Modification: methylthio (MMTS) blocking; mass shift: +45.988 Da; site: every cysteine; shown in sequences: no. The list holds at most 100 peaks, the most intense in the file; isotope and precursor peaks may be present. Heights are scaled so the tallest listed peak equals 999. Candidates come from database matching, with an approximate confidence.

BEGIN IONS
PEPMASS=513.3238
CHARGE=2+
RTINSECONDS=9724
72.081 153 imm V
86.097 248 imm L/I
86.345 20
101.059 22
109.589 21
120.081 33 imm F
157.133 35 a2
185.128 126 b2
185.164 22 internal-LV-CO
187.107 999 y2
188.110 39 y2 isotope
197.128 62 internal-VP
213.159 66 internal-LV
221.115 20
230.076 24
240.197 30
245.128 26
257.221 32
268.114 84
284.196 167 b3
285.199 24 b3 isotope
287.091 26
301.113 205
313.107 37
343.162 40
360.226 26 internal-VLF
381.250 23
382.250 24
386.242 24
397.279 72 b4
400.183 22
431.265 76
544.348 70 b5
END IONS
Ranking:
- ALVLFVPVPA (confidence 0.98)
Modifications: none
Formula: C52H84N10O11
Precursor mass error: +0.9 ppm
Matched intensity: 74%
Protein: Small ribosomal subunit protein eS7B (RPS7B, P48164)
Organism: Saccharomyces cerevisiae
Peptide ends: one end was not made by the enzyme

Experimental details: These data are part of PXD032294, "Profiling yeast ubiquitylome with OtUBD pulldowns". The sample was taken from Saccharomyces cerevisiae. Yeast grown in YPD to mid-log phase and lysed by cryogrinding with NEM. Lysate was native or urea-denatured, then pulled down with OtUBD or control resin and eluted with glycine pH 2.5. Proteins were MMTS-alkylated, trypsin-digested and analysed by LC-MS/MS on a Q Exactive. Recorded for this sample: material: whole cell lysate, affinity pulldown eluate; medium: YPD; time: mid-exponential phase. Digestion enzyme: trypsin. Instrument = Q Exactive.